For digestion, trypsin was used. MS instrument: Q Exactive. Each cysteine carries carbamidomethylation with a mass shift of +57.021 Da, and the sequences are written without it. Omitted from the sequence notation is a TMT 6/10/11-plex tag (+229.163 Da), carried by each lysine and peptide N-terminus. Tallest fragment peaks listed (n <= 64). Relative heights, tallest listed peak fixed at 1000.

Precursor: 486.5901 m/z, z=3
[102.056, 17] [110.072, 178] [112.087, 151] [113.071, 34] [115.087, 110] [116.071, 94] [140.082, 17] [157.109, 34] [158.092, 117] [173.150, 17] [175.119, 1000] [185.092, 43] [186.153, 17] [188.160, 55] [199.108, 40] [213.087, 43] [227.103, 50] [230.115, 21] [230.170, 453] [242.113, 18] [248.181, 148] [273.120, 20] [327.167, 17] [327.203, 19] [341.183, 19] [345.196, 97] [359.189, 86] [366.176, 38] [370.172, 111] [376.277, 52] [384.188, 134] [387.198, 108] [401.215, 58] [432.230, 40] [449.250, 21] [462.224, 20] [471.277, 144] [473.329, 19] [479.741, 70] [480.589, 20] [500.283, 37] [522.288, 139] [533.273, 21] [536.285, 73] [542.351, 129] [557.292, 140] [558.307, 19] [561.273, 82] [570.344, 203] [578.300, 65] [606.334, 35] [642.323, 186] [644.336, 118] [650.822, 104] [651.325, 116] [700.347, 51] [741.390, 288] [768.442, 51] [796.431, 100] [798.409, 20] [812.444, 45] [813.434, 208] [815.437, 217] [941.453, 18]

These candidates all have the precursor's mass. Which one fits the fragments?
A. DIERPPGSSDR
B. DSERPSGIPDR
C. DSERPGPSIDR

The answer is B.

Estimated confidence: 99%
Ion assignments: 102.056 (immonium E), 112.087 (immonium R-NH3), 157.109 (y(1)-H2O+), 158.092 (y(1)-NH3+), 175.119 (y(1)+), 185.092 (int PS), 213.087 (int PD), 230.170 (whole tag), 242.113 (int PSG), 273.120 (y(2)-NH3+), 345.196 (b(1)+), 359.189 (b(4)++), 370.172 (y(3)-NH3+), 387.198 (y(3)+), 432.230 (b(2)+), 449.250 (y(8)++), 479.741 (b(7)++), 480.589 (parent-H2O+++), 500.283 (y(4)+), 533.273 (a(3)+), 536.285 (b(8)++), 557.292 (y(10)++), 561.273 (b(3)+), 642.323 (b(10)++), 644.336 (y(6)+), 700.347 (b(4)-NH3+), 741.390 (y(7)+), 941.453 (b(7)-NH3+)